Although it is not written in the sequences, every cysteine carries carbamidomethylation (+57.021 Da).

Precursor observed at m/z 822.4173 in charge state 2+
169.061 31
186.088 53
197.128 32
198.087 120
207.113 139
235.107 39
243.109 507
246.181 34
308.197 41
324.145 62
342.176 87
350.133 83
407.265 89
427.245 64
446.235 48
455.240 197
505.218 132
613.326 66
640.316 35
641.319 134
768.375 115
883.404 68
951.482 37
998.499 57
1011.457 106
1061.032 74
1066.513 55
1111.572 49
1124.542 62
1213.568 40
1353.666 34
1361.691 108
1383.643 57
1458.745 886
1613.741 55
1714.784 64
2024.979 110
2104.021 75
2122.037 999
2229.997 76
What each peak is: 246.18 y2 +VK; 951.48 y8; 1066.51 y9 +D; 1361.69 y12 +PVV; 1458.75 y13 +P; 186.09 b2 +GQ; 169.06 b2-NH3
Match: GQPPVVDGELYNEVK (high)
Chemical formula: C73H114N18O25; Mass error: -0.1 ppm; Intensity explained: 24%; Bonds covered: 5 of 14; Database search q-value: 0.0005; Species: Mus musculus; Neutral mass: 1642.820 Da; Order not fixed by the main ion series: G1-Q2, P4-V6, G8-E13, V14-K15

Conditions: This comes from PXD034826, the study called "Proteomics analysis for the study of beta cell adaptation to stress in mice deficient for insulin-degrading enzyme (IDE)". In terms of species, the sample is from Mus musculus. Digestion: trypsin. What were the spectra measured on? timsTOF. Fragment peaks have been charge-reduced to 1+ wherever their charge could be determined.